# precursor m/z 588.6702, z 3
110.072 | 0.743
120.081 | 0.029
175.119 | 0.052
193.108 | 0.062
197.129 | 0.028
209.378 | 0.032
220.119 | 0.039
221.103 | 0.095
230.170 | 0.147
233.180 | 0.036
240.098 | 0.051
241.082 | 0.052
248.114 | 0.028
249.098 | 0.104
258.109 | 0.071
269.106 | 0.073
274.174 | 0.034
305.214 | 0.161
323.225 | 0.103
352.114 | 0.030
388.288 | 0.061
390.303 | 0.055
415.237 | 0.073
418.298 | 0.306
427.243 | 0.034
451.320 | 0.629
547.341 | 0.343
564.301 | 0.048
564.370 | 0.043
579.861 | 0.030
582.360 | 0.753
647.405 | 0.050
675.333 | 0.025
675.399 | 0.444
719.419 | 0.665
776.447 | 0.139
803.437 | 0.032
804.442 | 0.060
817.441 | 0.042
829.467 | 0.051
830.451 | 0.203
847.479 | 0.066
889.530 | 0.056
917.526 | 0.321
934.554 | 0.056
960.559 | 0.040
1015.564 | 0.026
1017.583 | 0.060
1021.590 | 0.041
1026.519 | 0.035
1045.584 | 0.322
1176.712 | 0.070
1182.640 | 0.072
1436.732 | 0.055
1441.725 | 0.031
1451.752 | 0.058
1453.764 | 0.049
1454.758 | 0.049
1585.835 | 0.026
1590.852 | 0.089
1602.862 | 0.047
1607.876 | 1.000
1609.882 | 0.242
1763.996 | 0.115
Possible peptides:
- (tmtpro)-LEQEIQHMK(tmtpro): near certain, 99%
Elemental formula: C65[13C]14H132N16[15N]4O22S
Precursor error: -0.5 ppm
Intensity explained: 65%
Bonds covered: 8 of 8
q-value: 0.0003
Protein's organism: Python bivittatus
Ions assigned: imm. H 110.072, int(EQ-H2O) 240.098, int(EQ) 258.109, int(HM) 269.106, intact tag 305.214, a1 390.303, b1 418.298, y1 451.320, b2 547.341, y2 582.360, a3 647.405, b3 675.399, y3 719.419, a4 776.447, b4 804.442, y4-H2O 829.467, y4-NH3 830.451, y4 847.479, a5 889.530, b5 917.526, y5 960.559, a6 1017.583, b6 1045.584, b7 1182.640, precursor 1763.996

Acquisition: Source organism: Python bivittatus. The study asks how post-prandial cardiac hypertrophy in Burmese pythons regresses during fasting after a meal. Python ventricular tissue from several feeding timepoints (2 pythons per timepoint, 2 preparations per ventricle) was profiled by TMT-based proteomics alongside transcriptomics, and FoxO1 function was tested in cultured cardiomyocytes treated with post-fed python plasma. Experimental condition: material: heart ventricle tissue; mixed: pooled feeding timepoints (TMT multiplex). Digested with trypsin. Spectra were acquired on Q Exactive HF-X. Fragment m/z values are singly charged equivalents where a charge could be assigned, and as recorded otherwise.